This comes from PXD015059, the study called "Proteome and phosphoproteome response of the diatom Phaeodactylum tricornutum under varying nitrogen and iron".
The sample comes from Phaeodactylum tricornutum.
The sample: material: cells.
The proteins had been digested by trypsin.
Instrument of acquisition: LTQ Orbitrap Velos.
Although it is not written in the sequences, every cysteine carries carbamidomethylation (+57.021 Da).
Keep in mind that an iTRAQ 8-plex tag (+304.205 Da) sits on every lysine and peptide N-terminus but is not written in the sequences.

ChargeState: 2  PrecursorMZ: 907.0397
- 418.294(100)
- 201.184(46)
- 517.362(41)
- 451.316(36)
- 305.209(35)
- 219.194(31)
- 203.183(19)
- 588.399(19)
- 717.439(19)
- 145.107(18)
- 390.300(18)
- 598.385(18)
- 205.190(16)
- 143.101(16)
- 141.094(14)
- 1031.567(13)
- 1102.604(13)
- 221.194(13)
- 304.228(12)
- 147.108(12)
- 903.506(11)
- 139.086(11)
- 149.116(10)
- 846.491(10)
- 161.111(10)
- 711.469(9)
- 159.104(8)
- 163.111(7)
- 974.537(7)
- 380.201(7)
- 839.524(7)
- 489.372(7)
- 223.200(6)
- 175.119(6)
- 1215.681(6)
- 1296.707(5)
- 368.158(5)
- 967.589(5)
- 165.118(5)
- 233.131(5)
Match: IVAQ[+0.9840]EGAGALFK
Confidence in the match: 0.99
Calculated monoisotopic mass: 1812.0607 Da
Protein match: ADP/ATP translocase (PTTT1_LOCUS19544, A0A8J9X2W8)
Position in protein: 263-274
Taxon: Phaeodactylum tricornutum
Measured neutral mass: 1812.065 Da
Order not fixed by the main ion series: none
What each peak is:
- 418.294(100) (b1)
- 201.184(46) (unknown)
- 517.362(41) (b2)
- 451.316(36) (y1)
- 305.209(35) (whole tag)
- 219.194(31) (unknown)
- 203.183(19) (unknown)
- 588.399(19) (b3)
- 717.439(19) (b4)
- 145.107(18) (unknown)
- 390.300(18) (a1)
- 598.385(18) (y2)
- 205.190(16) (unknown)
- 143.101(16) (unknown)
- 141.094(14) (unknown)
- 1031.567(13) (b8)
- 1102.604(13) (b9)
- 221.194(13) (unknown)
- 304.228(12) (unknown)
- 147.108(12) (unknown)
- 903.506(11) (b6)
- 139.086(11) (unknown)
- 149.116(10) (unknown)
- 846.491(10) (b5)
- 161.111(10) (unknown)
- 711.469(9) (y3)
- 159.104(8) (unknown)
- 163.111(7) (unknown)
- 974.537(7) (b7)
- 380.201(7) (unknown)
- 839.524(7) (y5)
- 489.372(7) (a2)
- 223.200(6) (unknown)
- 175.119(6) (unknown)
- 1215.681(6) (b10)
- 1296.707(5) (y10)
- 368.158(5) (unknown)
- 967.589(5) (y7)
- 165.118(5) (unknown)
- 233.131(5) (unknown)